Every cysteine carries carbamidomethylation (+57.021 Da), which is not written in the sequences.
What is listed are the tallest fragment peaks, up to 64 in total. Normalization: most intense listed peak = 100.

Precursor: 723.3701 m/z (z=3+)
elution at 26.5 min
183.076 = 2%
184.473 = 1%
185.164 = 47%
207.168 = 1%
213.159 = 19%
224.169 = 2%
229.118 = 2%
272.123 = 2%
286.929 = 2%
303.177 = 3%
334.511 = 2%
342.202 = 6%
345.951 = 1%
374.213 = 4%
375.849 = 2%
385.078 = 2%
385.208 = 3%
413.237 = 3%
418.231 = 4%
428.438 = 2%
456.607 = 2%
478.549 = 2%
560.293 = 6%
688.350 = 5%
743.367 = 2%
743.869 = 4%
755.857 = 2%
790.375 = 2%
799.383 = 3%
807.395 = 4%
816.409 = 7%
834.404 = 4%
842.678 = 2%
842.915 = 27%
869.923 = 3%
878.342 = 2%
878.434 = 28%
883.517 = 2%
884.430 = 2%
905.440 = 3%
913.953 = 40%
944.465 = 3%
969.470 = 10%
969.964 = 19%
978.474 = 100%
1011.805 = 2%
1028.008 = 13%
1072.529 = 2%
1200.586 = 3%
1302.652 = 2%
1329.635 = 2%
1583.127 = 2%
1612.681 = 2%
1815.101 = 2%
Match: LVEAAAQREQQQQQWAQR
Certainty: 99%
Modified residues: none | Chemical formula: C91H146N32O30 | Theoretical neutral mass: 2167.0883 Da | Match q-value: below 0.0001 | Organism: Chaetomium thermophilum
Peak assignments:
303.177  y2+
374.213  y3+
560.293  y4+
688.350  y5+
816.409  y6+
944.465  y7+
1072.529  y8+
1200.586  y9+
1329.635  y10+
743.367  y11++
807.395  y12++
842.915  y13++
878.434  y14++
913.953  y15++
978.474  y16++
1028.008  y17++
213.159  b2+
342.202  b3+
413.237  b4+
799.383  y6-NH3+
834.404  y13-NH3++
869.923  y14-NH3++
905.440  y15-NH3++
969.470  y16-H2O++
969.964  y16-NH3++
185.164  a2+
229.118  internal VE
272.123  internal EAA
743.869  y11++ iso1

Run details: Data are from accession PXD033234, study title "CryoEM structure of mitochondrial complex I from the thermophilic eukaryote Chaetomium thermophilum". The sample material stems from Thermochaetoides thermophila. Conditions of this sample: material: purified mitochondrial complex I. Proteins were cut into peptides with trypsin. Fragmentation by HCD; spectra measured on Orbitrap Fusion Lumos.